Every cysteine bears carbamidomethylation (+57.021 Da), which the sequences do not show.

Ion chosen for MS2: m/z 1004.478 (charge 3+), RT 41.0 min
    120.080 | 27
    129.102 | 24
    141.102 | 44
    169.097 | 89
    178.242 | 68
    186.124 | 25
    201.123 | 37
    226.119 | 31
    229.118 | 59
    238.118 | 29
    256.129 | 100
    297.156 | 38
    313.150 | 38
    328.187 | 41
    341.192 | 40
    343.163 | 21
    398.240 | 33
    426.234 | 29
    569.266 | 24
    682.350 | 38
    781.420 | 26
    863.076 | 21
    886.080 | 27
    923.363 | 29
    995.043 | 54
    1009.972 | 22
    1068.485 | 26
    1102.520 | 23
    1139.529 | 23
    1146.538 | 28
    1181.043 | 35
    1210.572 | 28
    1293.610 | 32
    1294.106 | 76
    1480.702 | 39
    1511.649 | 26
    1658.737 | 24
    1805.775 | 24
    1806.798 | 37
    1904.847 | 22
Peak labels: y3 +GHK at 341.192, y8 at 1068.485, y9 +A at 1139.529, y10 +A at 1210.572, y13 +ADD at 1511.649, y14 +F at 1658.737, y15 +F at 1805.775, y16 +V at 1904.847, y21++ at 1181.043, y24++ +PGA at 1293.610, b5 at 426.234, y1-H2O at 129.102, y7-NH3 at 923.363, a5 at 398.240, PGA internal at 226.119, PAS-H2O internal at 238.118, PAS internal at 256.129, PGAA internal at 297.156, ASPG internal at 313.150, imm(F) at 120.080, y24++ M+1 at 1294.106
Candidates:
- GLPASPGAASGQIVFFADDAAKW[Dioxidation]HEDGHK | speculative

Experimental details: The sample under study is from Prevotella intermedia ATCC 25611 = DSM 20706. Experimental condition: strain: ATCC 25611; medium: brain-heart infusion and tryptic soy broth with hemin, vitamin K and cysteine; time: 24 h growth. Protease used: trypsin. Instrument: Orbitrap Fusion Lumos.